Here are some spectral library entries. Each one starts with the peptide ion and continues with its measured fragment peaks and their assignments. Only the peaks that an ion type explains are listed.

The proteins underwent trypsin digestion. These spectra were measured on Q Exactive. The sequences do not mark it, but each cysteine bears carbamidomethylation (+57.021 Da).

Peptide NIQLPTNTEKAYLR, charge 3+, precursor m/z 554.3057
```text
136.076 : 873 "immonium Y"
171.113 : 877 "PT-CO internal"
175.119 : 1854 "y1"
199.108 : 421 "PT internal"
200.140 : 9999 "a2"
214.155 : 2496 "IQ-CO internal"
228.135 : 1503 "b2"
242.150 : 813 "IQ internal"
356.191 : 994 "b3"
451.267 : 704 "y3"
497.768 : 661 "y8++"
522.305 : 1997 "y4"
539.290 : 355 "y9-H2O++"
548.294 : 1790 "y9++"
587.816 : 452 "y10-H2O++"
596.821 : 7665 "y10++"
650.402 : 2137 "y5"
653.364 : 938 "y11++"
708.881 : 742 "y12-NH3++"
779.441 : 1623 "y6"
880.488 : 2104 "y7"
994.532 : 2479 "y8"
1095.580 : 2102 "y9"
1192.637 : 6089 "y10"
```
Conf.: 0.99